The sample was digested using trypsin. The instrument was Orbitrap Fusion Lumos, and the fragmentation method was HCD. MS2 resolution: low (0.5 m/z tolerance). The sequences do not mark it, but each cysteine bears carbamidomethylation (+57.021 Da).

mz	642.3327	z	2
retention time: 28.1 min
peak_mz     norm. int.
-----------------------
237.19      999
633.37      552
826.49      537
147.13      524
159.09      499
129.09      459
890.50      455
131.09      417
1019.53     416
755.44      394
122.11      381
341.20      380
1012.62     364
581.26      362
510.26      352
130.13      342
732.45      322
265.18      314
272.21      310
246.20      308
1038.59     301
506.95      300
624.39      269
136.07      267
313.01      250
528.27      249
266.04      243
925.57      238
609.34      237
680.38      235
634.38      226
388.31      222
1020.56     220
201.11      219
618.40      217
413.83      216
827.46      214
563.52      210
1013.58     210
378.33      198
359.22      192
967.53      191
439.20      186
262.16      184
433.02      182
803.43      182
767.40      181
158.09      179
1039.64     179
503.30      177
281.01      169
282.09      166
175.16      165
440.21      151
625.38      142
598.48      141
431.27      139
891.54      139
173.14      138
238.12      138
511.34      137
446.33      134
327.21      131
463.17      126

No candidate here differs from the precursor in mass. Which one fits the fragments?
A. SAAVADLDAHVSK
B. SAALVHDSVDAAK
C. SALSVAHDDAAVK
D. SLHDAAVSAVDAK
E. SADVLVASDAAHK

It is C, SALSVAHDDAAVK.

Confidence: firm, 99%
Marked peaks:
129.09 y1-H2O
131.09 a2
147.13 y1
159.09 b2
246.20 y2
272.21 b3
341.20 b4-H2O
359.22 b4
378.33 y7²⁺
388.31 y4
413.83 y8²⁺
503.30 y5
506.95 y10²⁺
563.52 y11²⁺
618.40 y6
633.37 precursor-H2O²⁺
755.44 y7
826.49 y8
827.46 y8 iso1
925.57 y9
967.53 b10
1012.62 y10
1013.58 y10 iso1
1038.59 b11
1039.64 b11 iso1